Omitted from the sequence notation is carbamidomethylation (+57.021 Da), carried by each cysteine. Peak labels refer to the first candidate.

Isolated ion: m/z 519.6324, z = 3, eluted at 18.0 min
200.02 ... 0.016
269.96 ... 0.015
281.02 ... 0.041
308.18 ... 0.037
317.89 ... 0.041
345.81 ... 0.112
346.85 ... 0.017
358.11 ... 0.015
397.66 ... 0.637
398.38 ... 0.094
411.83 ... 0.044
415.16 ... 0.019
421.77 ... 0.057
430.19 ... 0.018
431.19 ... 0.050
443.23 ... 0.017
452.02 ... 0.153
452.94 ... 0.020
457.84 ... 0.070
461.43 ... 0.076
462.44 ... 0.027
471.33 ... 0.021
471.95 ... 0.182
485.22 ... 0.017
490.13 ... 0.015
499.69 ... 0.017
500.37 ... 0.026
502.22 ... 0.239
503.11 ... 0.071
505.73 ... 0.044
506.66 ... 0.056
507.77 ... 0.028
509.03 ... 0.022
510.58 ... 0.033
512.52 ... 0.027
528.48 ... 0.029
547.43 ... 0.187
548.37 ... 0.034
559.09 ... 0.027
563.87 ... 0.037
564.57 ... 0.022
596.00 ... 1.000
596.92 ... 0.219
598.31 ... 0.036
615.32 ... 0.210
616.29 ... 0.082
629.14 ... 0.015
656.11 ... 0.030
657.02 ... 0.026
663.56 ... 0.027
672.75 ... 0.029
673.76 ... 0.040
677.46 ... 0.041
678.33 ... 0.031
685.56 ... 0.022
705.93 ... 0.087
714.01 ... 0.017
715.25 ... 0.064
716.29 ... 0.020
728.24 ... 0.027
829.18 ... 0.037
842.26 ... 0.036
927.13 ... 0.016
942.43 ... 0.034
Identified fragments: y6++ (308.18), y8++ (421.77), b4 (430.19), y4 (431.19), y9++ (471.33), b9++ (471.95), y5 (502.22), y5 isotope (503.11), b11++ (563.87), y6 (615.32), b14++ (705.93), b7 (715.25), b7 isotope (716.29), b9 (942.43)
Peptide matches:
* AKMVEGVNILANAVK, high, 99%
Modified residues: none
Neutral mass: 1555.875 Da
Stretches of unproven order: A1-V4, E5-G6, N8-I9, N12-V14

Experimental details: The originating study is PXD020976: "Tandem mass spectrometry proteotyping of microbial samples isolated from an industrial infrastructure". Microbial isolates from water of two industrial radionuclide storage pools were cultured and identified by tandem mass spectrometry proteotyping (phylopeptidomics). Each isolate proteome was analysed to determine its taxonomy, with no experimental comparison between conditions. The protease here was trypsin. For these measurements the instrument was LTQ Orbitrap. Low-resolution MS/MS; allow 0.5 m/z on fragment masses.